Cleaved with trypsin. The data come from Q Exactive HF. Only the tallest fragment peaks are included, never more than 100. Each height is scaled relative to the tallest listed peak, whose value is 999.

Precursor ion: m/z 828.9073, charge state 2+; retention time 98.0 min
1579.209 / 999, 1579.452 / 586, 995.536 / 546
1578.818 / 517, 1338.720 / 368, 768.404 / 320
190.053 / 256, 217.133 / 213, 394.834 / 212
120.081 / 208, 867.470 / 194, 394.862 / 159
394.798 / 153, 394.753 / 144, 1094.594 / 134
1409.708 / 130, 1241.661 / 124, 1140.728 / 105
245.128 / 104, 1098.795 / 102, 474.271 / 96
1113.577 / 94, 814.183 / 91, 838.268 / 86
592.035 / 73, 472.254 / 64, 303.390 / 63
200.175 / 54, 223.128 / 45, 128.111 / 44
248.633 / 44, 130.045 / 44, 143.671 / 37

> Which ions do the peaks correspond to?
  474.271 y4
  768.404 y6
  867.470 y7
  995.536 y8
  1094.594 y9
  1241.661 y10
  1338.720 y11
  190.053 b1
  472.254 internal PFVQ
  120.081 immonium F

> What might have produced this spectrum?
(ac)-M(ox)EPFVQVFFAIDR
Posterior probability: 0.99
Other candidates: none